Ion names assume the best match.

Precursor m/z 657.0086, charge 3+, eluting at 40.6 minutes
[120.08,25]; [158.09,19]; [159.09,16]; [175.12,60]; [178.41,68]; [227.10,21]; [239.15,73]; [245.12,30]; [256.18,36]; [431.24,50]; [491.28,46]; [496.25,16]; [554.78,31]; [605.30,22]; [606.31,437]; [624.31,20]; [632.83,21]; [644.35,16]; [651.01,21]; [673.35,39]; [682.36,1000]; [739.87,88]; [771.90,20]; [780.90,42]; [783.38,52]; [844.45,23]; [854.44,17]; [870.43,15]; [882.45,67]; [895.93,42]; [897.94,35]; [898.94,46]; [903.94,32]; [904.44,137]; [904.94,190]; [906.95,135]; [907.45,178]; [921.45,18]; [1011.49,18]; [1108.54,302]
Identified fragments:
175.12	y1
496.25	y4
783.38	y6
882.45	y7
1011.49	y8
1108.54	y9
554.78	y9 2+
632.83	y10 2+
682.36	y11 2+
739.87	y12 2+
491.28	b2
606.31	b3
431.24	b5 2+
644.35	b9 2+
780.90	b11 2+
854.44	b12 2+
158.09	y1-NH3
245.12	y2-NH3
624.31	y10-NH3 2+
673.35	y11-H2O 2+
844.45	b5-NH3
771.90	b11-H2O 2+
651.01	precursor-H2O 3+
227.10	int PE
256.18	int VR
120.08	immonium F
159.09	immonium W
Proposed sequence: (+304.21)-ADDVRPEVTWSFSR 99%
Modifications: a TMTpro tag on the N-terminus
Calculated monoisotopic mass: 1968.0026 Da
Mass error: +0.7 ppm
Explained intensity: 72%
Backbone bonds with an ion: 12 of 13
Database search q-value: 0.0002
Source protein: Prostaglandin F2 receptor negative regulator (PTGFRN, Q9P2B2)
Taxon: Homo sapiens

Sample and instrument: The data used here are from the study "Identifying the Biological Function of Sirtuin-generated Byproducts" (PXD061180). The sample was prepared from Homo sapiens. Sample details: strain: HCT116; material: cell lysate; extract: soluble fraction after 48-58 °C heat gradient; multiplexed treatments: water control, O-acetyl-ADP-ribose, ADP-ribose, nicotinamide, NAD, AMP (1 mM each). The digestion used trypsin. For these measurements the instrument was Orbitrap Fusion Lumos and fragmentation was done by HCD.